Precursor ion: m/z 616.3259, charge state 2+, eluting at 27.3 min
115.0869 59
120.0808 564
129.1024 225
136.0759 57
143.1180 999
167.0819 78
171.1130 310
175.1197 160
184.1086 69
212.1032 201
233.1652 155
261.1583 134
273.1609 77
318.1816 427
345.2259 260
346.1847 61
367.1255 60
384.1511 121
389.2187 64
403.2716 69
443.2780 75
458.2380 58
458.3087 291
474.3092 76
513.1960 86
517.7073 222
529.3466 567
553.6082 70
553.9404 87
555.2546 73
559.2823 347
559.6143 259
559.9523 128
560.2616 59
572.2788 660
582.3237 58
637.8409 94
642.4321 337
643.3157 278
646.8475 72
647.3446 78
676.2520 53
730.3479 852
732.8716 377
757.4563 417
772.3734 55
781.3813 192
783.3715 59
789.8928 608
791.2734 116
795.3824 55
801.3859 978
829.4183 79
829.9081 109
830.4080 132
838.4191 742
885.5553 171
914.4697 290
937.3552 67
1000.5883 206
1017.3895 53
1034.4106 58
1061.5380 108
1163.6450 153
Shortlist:
- GIFLASAPEGNR 0.99
PTMs: none | Monoisotopic mass: 1230.6357 Da | Mass error: +1.3 ppm | Bonds covered: 8 of 11 | Protein: Phosphoglycerate dehydrogenase (Celly_1757, F0RBF9) | Location: 86-97 | Neutral mass: 1230.637 Da
Annotation:
175.1197: y1
346.1847: y3
572.2788: y5
643.3157: y6
730.3479: y7
801.3859: y8
914.4697: y9
1061.5380: y10
171.1130: b2
318.1816: b3
555.2546: y5-17
783.3715: y8-18
143.1180: a2
233.1652: internal IF-28
261.1583: internal IF
120.0808: imm(F)
Likely also present: AVPNGDEYDKDIALGIR, 3+, precursor 615.99. Ions: y3 345.2259, y4 458.3087, y5 529.3466, y6 642.4321, y7 757.4563, y8 885.5553, y10 1163.6450

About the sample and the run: Organisms in this study: Cellulophaga lytica and Pseudosulfitobacter pseudonitzschiae. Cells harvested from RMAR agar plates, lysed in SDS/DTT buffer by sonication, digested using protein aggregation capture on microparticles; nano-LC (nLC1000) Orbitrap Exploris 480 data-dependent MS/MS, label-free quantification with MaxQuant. Recorded for this sample: material: cells from agar colonies; medium: RMAR agar (1.2% agar). The proteins underwent trypsin digestion. Setup: Orbitrap Exploris 480, HCD.